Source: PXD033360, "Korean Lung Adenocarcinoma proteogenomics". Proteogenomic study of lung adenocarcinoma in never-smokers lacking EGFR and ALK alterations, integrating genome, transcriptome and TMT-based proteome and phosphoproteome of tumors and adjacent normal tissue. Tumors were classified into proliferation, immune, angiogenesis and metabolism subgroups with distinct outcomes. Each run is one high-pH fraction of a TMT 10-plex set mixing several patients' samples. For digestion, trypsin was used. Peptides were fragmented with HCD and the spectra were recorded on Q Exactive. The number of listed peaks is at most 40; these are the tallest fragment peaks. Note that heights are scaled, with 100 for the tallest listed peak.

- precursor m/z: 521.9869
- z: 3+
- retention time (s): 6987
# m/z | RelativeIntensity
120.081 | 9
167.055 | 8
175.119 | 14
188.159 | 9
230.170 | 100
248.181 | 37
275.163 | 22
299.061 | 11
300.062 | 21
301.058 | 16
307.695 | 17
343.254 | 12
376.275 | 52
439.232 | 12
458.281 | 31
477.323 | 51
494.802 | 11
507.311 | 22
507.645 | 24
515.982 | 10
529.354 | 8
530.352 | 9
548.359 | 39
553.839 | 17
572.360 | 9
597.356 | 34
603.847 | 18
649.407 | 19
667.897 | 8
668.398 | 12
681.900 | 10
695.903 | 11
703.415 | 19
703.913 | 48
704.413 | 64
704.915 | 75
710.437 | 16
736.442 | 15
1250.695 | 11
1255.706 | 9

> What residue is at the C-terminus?
K, lysine.

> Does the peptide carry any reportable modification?
Yes, as follows: a TMT 6/10/11-plex tag on the N-terminus and a TMT 6/10/11-plex tag on K10.

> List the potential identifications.
(tmt)-LDRLTSTATK(tmt)
Certainty: 0.99

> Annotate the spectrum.
230.170 -> cleaved tag, 307.695 -> b3++, 343.254 -> b1, 376.275 -> y1, 458.281 -> b2, 477.323 -> y2, 515.982 -> precursor-H2O+++, 530.352 -> y3-H2O, 548.359 -> y3, 553.839 -> y8++, 597.356 -> b3-NH3, 649.407 -> y4, 710.437 -> b4-NH3, 736.442 -> y5

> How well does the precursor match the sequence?
The deviation from the calculated m/z of 521.9872 is -0.6 ppm.